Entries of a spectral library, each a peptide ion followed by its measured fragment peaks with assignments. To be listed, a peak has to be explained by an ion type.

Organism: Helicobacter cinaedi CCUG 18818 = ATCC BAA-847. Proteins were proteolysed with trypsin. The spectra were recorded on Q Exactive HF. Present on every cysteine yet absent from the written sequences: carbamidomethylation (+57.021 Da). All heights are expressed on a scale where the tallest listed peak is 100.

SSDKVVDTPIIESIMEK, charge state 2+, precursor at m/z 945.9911
517.26 <100> = b5
129.10 <83> = y1-H2O
1374.72 <73> = y12
1059.58 <55> = y9
1275.65 <53> = y11
499.25 <47> = b5-H2O
244.13 <43> = internal DK
1160.63 <36> = y10
418.19 <35> = b4
616.33 <34> = b6
607.31 <30> = y5
407.20 <29> = y3
1473.78 <24> = y13
736.35 <23> = y6
849.44 <17> = y7
453.27 <16> = internal PIIE
489.27 <16> = a5
731.36 <15> = b7
1042.54 <15> = b10
400.18 <14> = b4-H2O
540.30 <13> = internal PIIES
258.15 <13> = y2-H2O
832.41 <12> = b8
147.11 <12> = y1
276.16 <12> = y2
520.28 <10> = y4
290.10 <9> = b3
588.33 <9> = a6
324.23 <7> = internal PII
272.09 <7> = b3-H2O
427.22 <7> = internal DTPI
331.16 <7> = internal SDK
130.09 <7> = y1-NH3
Reliability: very strong, 99%

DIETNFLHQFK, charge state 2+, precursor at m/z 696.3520
201.12 <100> = a2
229.12 <24> = b2
559.30 <23> = y4
129.10 <22> = y1-H2O
1034.54 <14> = y8
1163.58 <13> = y9
266.12 <11> = internal HQ
672.38 <11> = y5
147.11 <11> = y1
933.49 <10> = y7
819.45 <10> = y6
405.21 <8> = y3-NH3
422.24 <8> = y3
120.08 <8> = Imm-F
294.18 <7> = y2
573.29 <6> = y9-H2O 2+
404.23 <6> = y3-H2O
110.07 <6> = Imm-H
130.09 <6> = y1-NH3
216.10 <6> = internal TN
358.16 <6> = b3
1146.56 <5> = y9-NH3
1145.58 <4> = y9-H2O
526.28 <4> = internal FLHQ
379.21 <3> = internal LHQ
Reliability: very strong, 99%

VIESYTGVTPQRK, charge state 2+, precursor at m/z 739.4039
185.16 <100> = a2
886.51 <82> = y8
1265.65 <73> = y11
785.46 <61> = y7
213.16 <52> = b2
1136.61 <47> = y10
528.33 <43> = y4
1049.58 <35> = y9
629.37 <34> = y5
136.08 <34> = Imm-Y
342.20 <16> = b3
624.32 <13> = y11-H2O 2+
411.22 <12> = b4-H2O
129.10 <12> = y1-H2O
633.32 <12> = y11 2+
689.88 <10> = y12 2+
1247.63 <10> = y11-H2O
728.44 <8> = y6
568.80 <8> = y10 2+
429.24 <7> = b4
243.13 <6> = internal IE
362.14 <6> = internal ESY-H2O
330.17 <6> = internal IES
380.14 <6> = internal ESY
443.76 <6> = y8 2+
352.15 <6> = internal SYT
Reliability: very strong, 99%

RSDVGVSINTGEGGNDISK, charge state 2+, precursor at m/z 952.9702
234.15 <100> = y2
1558.70 <93> = b16
359.17 <79> = b3
614.33 <74> = b6
1215.60 <68> = b12
944.47 <63> = precursor-NH3 2+
814.45 <59> = b8
928.50 <51> = b9
129.10 <46> = y1-H2O
347.23 <44> = y3
586.33 <43> = a6
147.11 <41> = y1
690.34 <36> = y7
1029.53 <33> = b10
701.35 <31> = b7
786.45 <30> = a8
458.24 <30> = b4
876.40 <28> = y9
216.13 <28> = y2-H2O
462.26 <22> = y4
943.96 <21> = precursor-H2O 2+
130.09 <20> = y1-NH3
1091.50 <20> = y11
1443.69 <20> = b15
1001.54 <18> = a10
1541.70 <17> = b16-NH3
977.46 <16> = y10
1671.77 <15> = b17
515.26 <15> = b5
Reliability: very strong, 99%

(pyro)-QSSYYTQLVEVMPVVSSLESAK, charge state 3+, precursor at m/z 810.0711
1016.56 <100> = y10
136.08 <75> = Imm-Y
820.44 <42> = y8
954.42 <32> = b8
449.17 <31> = b4
721.37 <31> = y7
421.17 <30> = a4
169.13 <26> = internal PV-CO
612.23 <20> = b5
197.13 <19> = internal PV
230.11 <16> = internal TQ
1147.61 <15> = y11
713.28 <15> = b6
343.20 <13> = internal TQL
508.79 <13> = y10 2+
229.12 <13> = internal VE
634.34 <13> = y6
431.16 <12> = b4-H2O
695.27 <11> = b6-H2O
104.05 <11> = Imm-M
823.32 <11> = b7-H2O
305.18 <10> = y3
296.20 <9> = internal PVV
434.23 <9> = y4
1053.49 <9> = b9
547.31 <8> = y5
201.12 <8> = y2-NH3
841.33 <8> = b7
442.27 <7> = internal TQLV
1375.71 <7> = y13
936.40 <7> = b8-H2O
470.26 <6> = internal QLVE
1246.66 <6> = y12
Reliability: very strong, 99%